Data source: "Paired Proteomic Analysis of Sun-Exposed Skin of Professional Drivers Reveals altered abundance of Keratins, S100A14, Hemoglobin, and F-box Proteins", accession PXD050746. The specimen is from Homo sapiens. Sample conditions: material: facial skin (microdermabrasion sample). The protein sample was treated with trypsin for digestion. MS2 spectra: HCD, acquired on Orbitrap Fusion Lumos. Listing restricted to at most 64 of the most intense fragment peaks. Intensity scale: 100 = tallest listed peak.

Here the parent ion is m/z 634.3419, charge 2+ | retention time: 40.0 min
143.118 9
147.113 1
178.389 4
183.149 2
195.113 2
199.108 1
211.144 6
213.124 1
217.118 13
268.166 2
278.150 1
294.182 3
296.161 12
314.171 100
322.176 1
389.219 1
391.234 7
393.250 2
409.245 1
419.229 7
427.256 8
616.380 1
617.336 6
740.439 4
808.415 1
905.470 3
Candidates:
* [+57.0215]-INQDPLGIQGR [weak, 40%]
* TTNSSWVVVFK [very weak, 10%]
More than one sequence is compatible with the scan.
Matched peaks for the leading candidate:
143.118 9 a1
147.113 1 ?
178.389 4 ?
183.149 2 ?
195.113 2 ?
199.108 1 ?
211.144 6 ?
213.124 1 ?
217.118 13 ?
268.166 2 ?
278.150 1 ?
294.182 3 ?
296.161 12 ?
314.171 100 ?
322.176 1 ?
389.219 1 ?
391.234 7 ?
393.250 2 ?
409.245 1 ?
419.229 7 y8-H2O++
427.256 8 ?
616.380 1 ?
617.336 6 ?
740.439 4 y7
808.415 1 ?
905.470 3 ?